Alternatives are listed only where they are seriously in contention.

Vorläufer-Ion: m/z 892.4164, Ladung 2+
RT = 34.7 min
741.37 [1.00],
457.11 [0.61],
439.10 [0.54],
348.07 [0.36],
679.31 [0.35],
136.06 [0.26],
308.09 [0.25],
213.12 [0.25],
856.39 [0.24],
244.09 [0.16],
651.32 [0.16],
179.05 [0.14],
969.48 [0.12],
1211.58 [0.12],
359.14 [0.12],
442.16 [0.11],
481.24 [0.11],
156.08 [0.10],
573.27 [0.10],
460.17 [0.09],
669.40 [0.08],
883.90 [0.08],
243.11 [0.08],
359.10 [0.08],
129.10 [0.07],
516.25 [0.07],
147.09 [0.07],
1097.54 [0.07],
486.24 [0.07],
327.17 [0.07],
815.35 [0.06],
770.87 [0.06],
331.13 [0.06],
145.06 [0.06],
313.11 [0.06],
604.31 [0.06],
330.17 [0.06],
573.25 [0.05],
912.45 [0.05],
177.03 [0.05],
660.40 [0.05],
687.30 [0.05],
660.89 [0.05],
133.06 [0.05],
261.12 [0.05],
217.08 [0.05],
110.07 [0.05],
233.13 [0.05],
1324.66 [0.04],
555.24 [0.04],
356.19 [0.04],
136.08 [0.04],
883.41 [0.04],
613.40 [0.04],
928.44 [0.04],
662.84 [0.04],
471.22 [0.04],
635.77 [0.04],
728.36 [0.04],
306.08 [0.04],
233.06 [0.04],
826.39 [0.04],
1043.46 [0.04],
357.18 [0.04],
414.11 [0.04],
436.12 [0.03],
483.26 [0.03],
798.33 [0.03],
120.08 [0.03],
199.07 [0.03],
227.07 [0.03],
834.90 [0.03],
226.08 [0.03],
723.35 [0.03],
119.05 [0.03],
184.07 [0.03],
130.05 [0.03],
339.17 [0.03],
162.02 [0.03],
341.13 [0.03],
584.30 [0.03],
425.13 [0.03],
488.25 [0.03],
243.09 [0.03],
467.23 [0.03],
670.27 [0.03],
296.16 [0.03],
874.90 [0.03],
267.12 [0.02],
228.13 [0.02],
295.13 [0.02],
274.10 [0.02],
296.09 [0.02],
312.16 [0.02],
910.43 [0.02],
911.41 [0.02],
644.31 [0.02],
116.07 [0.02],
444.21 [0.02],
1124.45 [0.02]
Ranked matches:
  DQSELNQLDPASSRSH | 99%
Mods: none; Theoretical neutral mass: 1782.8133 Da; Precursor error: +2.8 ppm; Bonds covered: 14 of 15; From protein: Reticulophagy regulator 3 (Retreg3, Q9CQV4); Taxon: Mus musculus
Identified fragments: 156.08: y(1), 243.11: y(2), 486.24: y(4), 573.27: y(5), 644.31: y(6), 741.37: y(7), 856.39: y(8), 969.48: y(9), 1097.54: y(10), 1211.58: y(11), 1324.66: y(12), 662.84: y(12)++, 770.87: y(14)++, 834.90: y(15)++, 244.09: b(2), 331.13: b(3), 460.17: b(4), 573.25: b(5), 687.30: b(6), 815.35: b(7), 928.44: b(8), 1043.46: b(9), 723.35: y(7)-H2O, 826.39: y(15)-NH3++, 226.08: b(2)-H2O, 227.07: b(2)-NH3, 313.11: b(3)-H2O, 442.16: b(4)-H2O, 555.24: b(5)-H2O, 670.27: b(6)-NH3, 798.33: b(7)-NH3, 910.43: b(8)-H2O, 911.41: b(8)-NH3, 883.41: precursor-H2O++, 883.90: precursor-NH3++, 312.16: int SEL-H2O, 330.17: int SEL, 339.17: int ELN-H2O, 356.19: int LNQ, 357.18: int ELN, 444.21: int SELN, 471.22: int NQLD, 110.07: immonium H

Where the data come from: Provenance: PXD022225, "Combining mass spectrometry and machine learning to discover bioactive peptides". The sample comes from Mus musculus. No enzymatic digestion preceded the measurement of these peptides. Fragmentation type: HCD.